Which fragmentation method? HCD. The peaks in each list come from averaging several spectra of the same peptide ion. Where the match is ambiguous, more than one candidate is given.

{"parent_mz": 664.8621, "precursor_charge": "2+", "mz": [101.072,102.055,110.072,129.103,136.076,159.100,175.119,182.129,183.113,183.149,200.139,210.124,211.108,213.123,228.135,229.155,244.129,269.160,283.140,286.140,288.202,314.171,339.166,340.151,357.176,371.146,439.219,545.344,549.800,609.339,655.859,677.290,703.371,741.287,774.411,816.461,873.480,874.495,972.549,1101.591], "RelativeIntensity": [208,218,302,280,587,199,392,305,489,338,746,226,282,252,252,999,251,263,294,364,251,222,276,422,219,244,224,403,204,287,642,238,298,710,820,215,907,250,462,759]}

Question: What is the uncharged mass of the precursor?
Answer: Taking the proton mass 1.00728 off the m/z and then multiplying by 2 gives 1327.710 Da.

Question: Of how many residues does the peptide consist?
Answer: 12 residues long.

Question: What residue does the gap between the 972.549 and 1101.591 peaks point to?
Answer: Here the gap is 129.042, a match for glutamate (E) with its residue mass of 129.043.

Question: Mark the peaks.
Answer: 175.12 is y1 +R; 545.34 is y5; 774.41 is y7 +ND; 873.48 is y8 +V; 972.55 is y9 +V; 1101.59 is y10 +E; 228.14 is b2 +QV; 357.18 is b3 +E; 210.12 is b2-H2O; 211.11 is b2-NH3; 339.17 is b3-H2O; 340.15 is b3-NH3; 439.22 is b4-NH3; 101.07 is a1; 200.14 is a2; 655.86 is parent-H2O++; 102.06 is E immonium; 874.50 is y8 13C

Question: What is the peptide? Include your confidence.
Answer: QVEVVNDSALVR
Confidence: 0.99

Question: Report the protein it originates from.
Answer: GMP synthase [glutamine-hydrolyzing] (guaA, P04079), residues 112 to 123.

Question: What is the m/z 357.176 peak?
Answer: For m/z 357.176, the assignment is b3: the first 3 residues (QVE), charge 1+.

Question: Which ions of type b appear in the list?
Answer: b2 and b3.